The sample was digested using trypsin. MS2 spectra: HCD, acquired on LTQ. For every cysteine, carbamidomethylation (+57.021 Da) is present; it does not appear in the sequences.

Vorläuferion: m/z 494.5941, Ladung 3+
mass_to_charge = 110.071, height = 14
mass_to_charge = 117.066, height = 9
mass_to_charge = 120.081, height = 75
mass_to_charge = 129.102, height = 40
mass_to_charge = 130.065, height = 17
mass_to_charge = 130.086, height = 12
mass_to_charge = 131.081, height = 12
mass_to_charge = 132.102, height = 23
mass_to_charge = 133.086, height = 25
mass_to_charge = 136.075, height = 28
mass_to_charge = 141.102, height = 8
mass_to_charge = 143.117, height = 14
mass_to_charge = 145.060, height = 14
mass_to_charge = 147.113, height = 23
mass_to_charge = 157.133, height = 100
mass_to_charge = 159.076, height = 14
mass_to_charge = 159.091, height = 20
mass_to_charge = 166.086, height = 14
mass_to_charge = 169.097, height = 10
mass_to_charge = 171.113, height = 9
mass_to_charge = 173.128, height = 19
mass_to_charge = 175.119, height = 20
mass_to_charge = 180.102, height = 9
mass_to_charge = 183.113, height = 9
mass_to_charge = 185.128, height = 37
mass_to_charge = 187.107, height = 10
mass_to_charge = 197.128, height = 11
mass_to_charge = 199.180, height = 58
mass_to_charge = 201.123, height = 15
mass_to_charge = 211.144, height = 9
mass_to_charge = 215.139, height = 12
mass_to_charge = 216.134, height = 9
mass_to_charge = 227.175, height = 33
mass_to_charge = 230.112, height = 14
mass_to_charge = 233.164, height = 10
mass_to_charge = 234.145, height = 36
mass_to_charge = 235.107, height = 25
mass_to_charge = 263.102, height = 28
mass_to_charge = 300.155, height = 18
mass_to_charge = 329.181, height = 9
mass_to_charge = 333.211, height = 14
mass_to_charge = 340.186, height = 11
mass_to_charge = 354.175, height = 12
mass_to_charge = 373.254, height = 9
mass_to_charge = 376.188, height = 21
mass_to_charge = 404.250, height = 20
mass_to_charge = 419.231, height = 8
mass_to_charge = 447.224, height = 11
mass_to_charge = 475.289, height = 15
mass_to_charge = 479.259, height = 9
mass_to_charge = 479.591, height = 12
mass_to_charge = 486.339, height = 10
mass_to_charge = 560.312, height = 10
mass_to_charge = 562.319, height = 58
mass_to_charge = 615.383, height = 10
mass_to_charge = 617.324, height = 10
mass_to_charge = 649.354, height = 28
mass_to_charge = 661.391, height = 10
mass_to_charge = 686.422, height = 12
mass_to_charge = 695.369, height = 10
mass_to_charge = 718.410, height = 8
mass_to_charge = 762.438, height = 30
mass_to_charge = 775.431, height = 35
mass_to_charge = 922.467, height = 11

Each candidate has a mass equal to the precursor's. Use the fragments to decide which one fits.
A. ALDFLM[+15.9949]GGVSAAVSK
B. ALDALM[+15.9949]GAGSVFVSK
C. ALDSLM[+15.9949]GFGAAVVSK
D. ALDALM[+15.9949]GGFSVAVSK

Option A, ALDFLM[+15.9949]GGVSAAVSK.

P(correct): 99%
Fragment annotation: y1 +K (147.113); y2 +S (234.145); y3 +V (333.211); y4 +A (404.250); y5 +A (475.289); y6 +S (562.319); y7 +V (661.391); y8 +G (718.410); y9 +G (775.431); y10 +M[+15.9949] (922.467); b2 +AL (185.128); b3 +D (300.155); b4 +F (447.224); b5 +L (560.312); y1-H2O (129.102); y1-NH3 (130.086); y2-H2O (216.134); a2 (157.133); a4 (419.231); SA-CO internal (131.081); AV-CO internal (143.117); SA internal (159.076); VS-H2O internal (169.097); AV internal (171.113); VS internal (187.107); SAA internal (230.112); DF-CO internal (235.107); DF internal (263.102); VSAA internal (329.181); LDF internal (376.188); imm F (120.081)